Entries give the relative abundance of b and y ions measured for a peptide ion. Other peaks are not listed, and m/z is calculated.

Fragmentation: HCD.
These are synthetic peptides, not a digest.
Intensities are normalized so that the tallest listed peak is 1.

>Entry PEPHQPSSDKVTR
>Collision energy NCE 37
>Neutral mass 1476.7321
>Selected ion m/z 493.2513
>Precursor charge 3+
| m/z (Th) | intensity | Annotation |
| :--- | :--- | :--- |
| 175.119 | 0.32 | y1 |
| 227.103 | 0.21 | b2 |
| 276.167 | 0.11 | y2 |
| 375.235 | 0.16 | y3 |
| 503.330 | 0.29 | y4 |
| 577.799 | 0.18 | y10(2+) |
| 705.389 | 0.13 | y6 |
| 792.421 | 0.15 | y7 |
| 889.474 | 1.00 | y8 |
| 1017.532 | 0.18 | y9 |
//

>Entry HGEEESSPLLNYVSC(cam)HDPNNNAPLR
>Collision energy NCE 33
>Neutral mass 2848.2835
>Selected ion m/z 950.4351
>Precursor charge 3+
| m/z (Th) | intensity | Annotation |
| :--- | :--- | :--- |
| 175.119 | 0.14 | y1 |
| 195.088 | 0.28 | b2 |
| 324.130 | 0.11 | b3 |
| 385.256 | 0.10 | y3 |
| 453.173 | 0.07 | b4 |
| 456.293 | 0.08 | y4 |
| 570.336 | 0.06 | y5 |
| 574.284 | 0.06 | y10(2+) |
| 582.215 | 0.10 | b5 |
| 669.247 | 0.06 | b6 |
| 678.807 | 0.06 | b12(2+) |
| 697.815 | 0.05 | y12(2+) |
| 756.279 | 0.21 | b7 |
| 895.474 | 1.00 | y8 |
| 942.445 | 0.06 | y16(2+) |
| 966.416 | 0.24 | b9 |
| 977.915 | 0.07 | b17(2+) |
| 1010.501 | 0.13 | y9 |
| 1047.513 | 0.06 | y18(2+) |
| 1079.500 | 0.10 | b10 |
| 1091.029 | 0.04 | y19(2+) |
| 1134.545 | 0.04 | y20(2+) |
| 1147.560 | 0.11 | y10 |
| 1193.543 | 0.12 | b11 |
| 1307.591 | 0.09 | y11 |
| 1356.607 | 0.11 | b12 |
| 1356.620 | 0.11 | y24(2+) |
| 1394.623 | 0.32 | y12 |
| 1493.691 | 0.08 | y13 |
| 1656.755 | 0.04 | y14 |
//

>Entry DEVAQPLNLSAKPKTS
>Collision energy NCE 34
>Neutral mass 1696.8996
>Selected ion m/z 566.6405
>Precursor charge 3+
| m/z (Th) | intensity | Annotation |
| :--- | :--- | :--- |
| 106.050 | 0.04 | y1 |
| 207.098 | 0.06 | y2 |
| 245.077 | 1.00 | b2 |
| 316.192 | 0.01 | y6(2+) |
| 335.193 | 0.02 | y3 |
| 344.145 | 0.25 | b3 |
| 359.708 | 0.01 | y7(2+) |
| 415.182 | 0.08 | b4 |
| 416.250 | 0.01 | y8(2+) |
| 432.245 | 0.22 | y4 |
| 473.272 | 0.05 | y9(2+) |
| 529.814 | 0.03 | y10(2+) |
| 543.241 | 0.01 | b5 |
| 560.340 | 0.06 | y5 |
| 578.340 | 0.57 | y11(2+) |
| 631.377 | 0.07 | y6 |
| 642.370 | 0.02 | y12(2+) |
| 677.888 | 0.03 | y13(2+) |
| 718.409 | 0.19 | y7 |
| 727.422 | 0.02 | y14(2+) |
| 831.493 | 0.07 | y8 |
| 945.536 | 0.15 | y9 |
| 1058.620 | 0.03 | y10 |
| 1155.673 | 0.17 | y11 |
//

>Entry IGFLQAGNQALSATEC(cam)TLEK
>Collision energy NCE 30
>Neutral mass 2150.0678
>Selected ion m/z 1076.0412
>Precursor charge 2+
| m/z (Th) | intensity | Annotation |
| :--- | :--- | :--- |
| 147.113 | 0.14 | y1 |
| 171.113 | 0.12 | b2 |
| 276.155 | 0.12 | y2 |
| 318.181 | 1.00 | b3 |
| 431.265 | 0.19 | b4 |
| 490.287 | 0.18 | y4 |
| 559.324 | 0.23 | b5 |
| 630.361 | 0.15 | b6 |
| 650.318 | 0.28 | y5 |
| 779.360 | 0.22 | y6 |
| 880.408 | 0.36 | y7 |
| 929.484 | 0.10 | b9 |
| 951.445 | 0.25 | y8 |
| 1038.477 | 0.68 | y9 |
| 1151.561 | 0.30 | y10 |
| 1222.598 | 0.35 | y11 |
| 1350.657 | 0.17 | y12 |
| 1521.721 | 0.29 | y14 |
| 1592.758 | 0.21 | y15 |
//

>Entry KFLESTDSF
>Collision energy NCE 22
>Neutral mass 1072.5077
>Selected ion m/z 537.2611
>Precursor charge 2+
| m/z (Th) | intensity | Annotation |
| :--- | :--- | :--- |
| 166.086 | 1.00 | y1 |
| 253.118 | 0.56 | y2 |
| 276.171 | 0.07 | b2 |
| 353.692 | 0.01 | b6(2+) |
| 368.145 | 0.07 | y3 |
| 389.255 | 0.23 | b3 |
| 411.206 | 0.04 | b7(2+) |
| 454.722 | 0.16 | b8(2+) |
| 469.193 | 0.04 | y4 |
| 518.297 | 0.32 | b4 |
| 556.225 | 0.14 | y5 |
| 605.329 | 0.10 | b5 |
| 685.268 | 0.08 | y6 |
| 706.377 | 0.11 | b6 |
| 798.352 | 0.02 | y7 |
| 821.404 | 0.51 | b7 |
| 908.436 | 0.69 | b8 |
| 945.420 | 0.01 | y8 |
//

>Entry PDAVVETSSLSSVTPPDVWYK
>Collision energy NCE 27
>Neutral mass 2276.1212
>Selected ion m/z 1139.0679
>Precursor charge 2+
| m/z (Th) | intensity | Annotation |
| :--- | :--- | :--- |
| 147.113 | 0.03 | y1 |
| 213.087 | 0.03 | b2 |
| 284.124 | 0.18 | b3 |
| 310.176 | 0.09 | y2 |
| 383.193 | 0.28 | b4 |
| 482.261 | 0.17 | b5 |
| 496.255 | 0.17 | y3 |
| 595.324 | 0.09 | y4 |
| 611.304 | 0.13 | b6 |
| 712.351 | 0.05 | b7 |
| 799.383 | 0.07 | b8 |
| 807.404 | 0.06 | y6 |
| 904.456 | 1.00 | y7 |
| 999.499 | 0.08 | b10 |
| 1005.504 | 0.37 | y8 |
| 1086.531 | 0.08 | b11 |
| 1104.572 | 0.11 | y9 |
| 1191.604 | 0.21 | y10 |
| 1278.636 | 0.30 | y11 |
| 1373.679 | 0.13 | b14 |
| 1391.721 | 0.10 | y12 |
| 1478.753 | 0.14 | y13 |
| 1565.785 | 0.12 | y14 |
| 1666.832 | 0.12 | y15 |
| 1795.875 | 0.09 | y16 |
| 1894.943 | 0.07 | y17 |
//

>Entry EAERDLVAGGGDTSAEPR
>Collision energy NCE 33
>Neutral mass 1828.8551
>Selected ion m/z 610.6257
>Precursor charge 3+
| m/z (Th) | intensity | Annotation |
| :--- | :--- | :--- |
| 175.119 | 0.35 | y1 |
| 272.172 | 1.00 | y2 |
| 401.214 | 0.19 | y3 |
| 472.251 | 0.49 | y4 |
| 559.283 | 0.98 | y5 |
| 660.331 | 0.62 | y6 |
| 714.342 | 0.80 | b6 |
| 775.358 | 0.24 | y7 |
| 813.410 | 0.78 | b7 |
| 815.395 | 0.30 | y16(2+) |
| 832.380 | 0.32 | y8 |
| 884.447 | 0.50 | b8 |
| 889.401 | 0.25 | y9 |
| 941.469 | 0.17 | b9 |
| 946.422 | 0.63 | y10 |
| 1017.460 | 0.39 | y11 |
| 1055.512 | 0.16 | b11 |
//